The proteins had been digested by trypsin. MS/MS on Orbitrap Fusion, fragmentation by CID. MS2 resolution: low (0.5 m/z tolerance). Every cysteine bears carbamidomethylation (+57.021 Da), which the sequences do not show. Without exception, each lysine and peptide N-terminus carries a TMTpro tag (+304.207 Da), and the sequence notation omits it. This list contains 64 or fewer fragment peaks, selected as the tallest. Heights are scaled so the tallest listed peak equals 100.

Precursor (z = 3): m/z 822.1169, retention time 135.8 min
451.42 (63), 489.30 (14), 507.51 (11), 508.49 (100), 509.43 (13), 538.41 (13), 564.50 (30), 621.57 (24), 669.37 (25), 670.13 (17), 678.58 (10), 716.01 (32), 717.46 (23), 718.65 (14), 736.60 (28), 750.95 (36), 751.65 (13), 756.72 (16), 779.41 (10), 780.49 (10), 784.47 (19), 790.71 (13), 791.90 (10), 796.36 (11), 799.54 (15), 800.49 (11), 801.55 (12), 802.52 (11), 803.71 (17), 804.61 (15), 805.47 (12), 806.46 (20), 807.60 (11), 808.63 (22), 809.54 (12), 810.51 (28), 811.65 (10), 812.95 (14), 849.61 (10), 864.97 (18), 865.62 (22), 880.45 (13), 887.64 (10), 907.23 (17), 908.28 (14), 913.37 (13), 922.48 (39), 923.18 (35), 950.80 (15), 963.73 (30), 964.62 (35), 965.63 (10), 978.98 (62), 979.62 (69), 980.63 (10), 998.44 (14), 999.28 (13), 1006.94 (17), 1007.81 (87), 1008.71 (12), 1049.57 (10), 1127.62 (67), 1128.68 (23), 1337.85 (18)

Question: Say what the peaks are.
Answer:
451.42	y1
508.49	y2
509.43	y2 isotope
564.50	y7^2 or b7^2
621.57	y3
669.37	b9^2 or y9^2
736.60	y4
750.95	b10^2 or y10^2
799.54	b11-18^2
808.63	b11^2
849.61	y5
864.97	b12^2
922.48	b13^2 or y13^2
964.62	b6 or y6
978.98	b14^2
1007.81	b15^2
1127.62	b7 or y7
1337.85	y9 or b9

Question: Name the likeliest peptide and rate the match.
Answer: SQTSQQYPLYDLDLGK - 0.99

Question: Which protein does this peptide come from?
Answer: Desmoplakin (DSP, P15924), residues 840 to 855.

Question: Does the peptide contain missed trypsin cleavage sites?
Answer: No missed cleavages.